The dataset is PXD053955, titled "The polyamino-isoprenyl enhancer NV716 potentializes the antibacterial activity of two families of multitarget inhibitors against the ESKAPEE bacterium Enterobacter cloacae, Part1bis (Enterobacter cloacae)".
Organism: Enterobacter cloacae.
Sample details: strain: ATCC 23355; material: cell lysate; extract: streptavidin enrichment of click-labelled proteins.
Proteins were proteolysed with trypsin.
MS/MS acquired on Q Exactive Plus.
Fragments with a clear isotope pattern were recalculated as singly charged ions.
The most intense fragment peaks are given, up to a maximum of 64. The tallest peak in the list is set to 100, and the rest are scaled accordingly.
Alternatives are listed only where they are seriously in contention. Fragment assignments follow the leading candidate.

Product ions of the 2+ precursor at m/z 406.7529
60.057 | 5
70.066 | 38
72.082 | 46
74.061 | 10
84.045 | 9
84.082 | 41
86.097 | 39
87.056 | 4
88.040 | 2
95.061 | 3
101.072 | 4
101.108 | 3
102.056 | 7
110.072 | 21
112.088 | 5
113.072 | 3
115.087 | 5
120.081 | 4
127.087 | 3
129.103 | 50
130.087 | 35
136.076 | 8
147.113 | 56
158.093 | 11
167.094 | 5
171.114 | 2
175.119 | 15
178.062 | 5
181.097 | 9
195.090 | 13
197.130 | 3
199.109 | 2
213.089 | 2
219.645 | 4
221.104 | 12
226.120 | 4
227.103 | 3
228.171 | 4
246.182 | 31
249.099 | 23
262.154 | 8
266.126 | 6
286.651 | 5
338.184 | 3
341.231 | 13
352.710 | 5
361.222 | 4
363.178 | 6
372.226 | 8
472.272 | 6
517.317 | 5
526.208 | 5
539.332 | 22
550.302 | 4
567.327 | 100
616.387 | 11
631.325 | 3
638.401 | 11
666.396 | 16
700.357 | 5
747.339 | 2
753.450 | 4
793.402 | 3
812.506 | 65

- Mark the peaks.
  y1 at 147.113, y2 at 246.182, b3 at 341.231, b4^2 at 219.645, b5 at 567.327, b6 at 666.396, y1-H2O at 129.103, y1-NH3 at 130.087, y2-H2O at 228.171, b5-NH3 at 550.302, a5 at 539.332, a6 at 638.401, precursor at 812.506, int PE-CO at 199.109, int PE at 227.103, imm(P) at 70.066, imm(V) at 72.082, imm(E-H2O) at 84.045, imm(K-NH3) at 84.082, imm(L/I) at 86.097, imm(K) at 101.108, imm(E) at 102.056, imm(R-NH3) at 112.088

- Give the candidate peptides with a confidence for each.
  RLAPEVK 90%

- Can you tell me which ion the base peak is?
  The annotation at m/z 567.327 is b5, which stands for the first 5 residues (RLAPE), charge 1+.

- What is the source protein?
  Dihydromonapterin reductase (folM, A0A7H8UHQ6), residues 169 to 175.

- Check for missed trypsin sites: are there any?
  1 skipped, after R1.